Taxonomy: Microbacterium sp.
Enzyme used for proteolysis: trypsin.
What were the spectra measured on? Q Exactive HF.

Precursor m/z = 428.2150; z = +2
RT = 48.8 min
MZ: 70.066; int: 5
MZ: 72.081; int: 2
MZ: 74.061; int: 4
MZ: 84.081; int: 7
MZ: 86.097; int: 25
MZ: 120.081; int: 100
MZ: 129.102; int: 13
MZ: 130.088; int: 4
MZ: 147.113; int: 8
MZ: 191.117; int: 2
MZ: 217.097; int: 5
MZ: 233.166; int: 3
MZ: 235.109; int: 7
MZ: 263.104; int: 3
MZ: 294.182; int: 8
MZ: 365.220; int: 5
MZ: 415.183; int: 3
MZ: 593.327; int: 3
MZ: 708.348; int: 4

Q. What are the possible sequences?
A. FDDIAFK 99%

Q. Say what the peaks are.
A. 84.08 is immonium K-NH3, 86.10 is immonium L/I, 120.08 is immonium F, 129.10 is y1-H2O, 130.09 is y1-NH3, 147.11 is y1, 235.11 is a2, 263.10 is b2, 294.18 is y2, 365.22 is y3, 415.18 is int DDIA, 593.33 is y5, 708.35 is y6

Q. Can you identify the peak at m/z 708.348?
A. It is y6 at m/z 708.348: the last 6 residues (DDIAFK), charge 1+.

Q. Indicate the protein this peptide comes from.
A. DUF349 domain-containing protein (PWF71_08000, A0AAJ6ARF9, Microbacterium maritypicum), residues 88 to 94; the same sequence is also encoded elsewhere (other genes: 2).

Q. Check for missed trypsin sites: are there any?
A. Zero.